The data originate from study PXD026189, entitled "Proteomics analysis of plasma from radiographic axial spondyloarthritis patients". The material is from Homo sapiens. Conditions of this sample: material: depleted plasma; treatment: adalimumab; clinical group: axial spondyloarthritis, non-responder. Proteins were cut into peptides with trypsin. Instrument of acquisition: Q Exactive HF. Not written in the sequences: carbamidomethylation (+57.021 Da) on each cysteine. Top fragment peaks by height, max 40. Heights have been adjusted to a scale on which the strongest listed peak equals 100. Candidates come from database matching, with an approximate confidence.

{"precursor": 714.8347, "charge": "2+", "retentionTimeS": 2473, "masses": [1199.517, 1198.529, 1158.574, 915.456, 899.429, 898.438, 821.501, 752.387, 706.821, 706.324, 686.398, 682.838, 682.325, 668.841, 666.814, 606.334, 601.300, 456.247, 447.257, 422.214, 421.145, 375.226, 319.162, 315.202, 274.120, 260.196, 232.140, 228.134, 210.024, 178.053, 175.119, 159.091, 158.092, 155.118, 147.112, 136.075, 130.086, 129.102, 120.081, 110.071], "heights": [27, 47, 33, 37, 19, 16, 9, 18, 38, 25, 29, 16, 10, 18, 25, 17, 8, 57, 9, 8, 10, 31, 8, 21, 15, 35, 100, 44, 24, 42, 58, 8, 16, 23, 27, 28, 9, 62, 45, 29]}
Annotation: 175.119 = y1 | 232.140 = y2 | 606.334 = y5 | 898.438 = y7 | 158.092 = y1-NH3 | 706.324 = prec-NH3 2+ | 120.081 = imm F | 136.075 = imm Y | 706.821 = prec-NH3 2+ isotope
Suggested sequence: VCN[+0.9840]RYEFLNGR [very weak]; else VCNRYEFLN[+0.9840]GR [very weak]
These differ only in where the modification sits.
Neutral mass: 1427.655 Da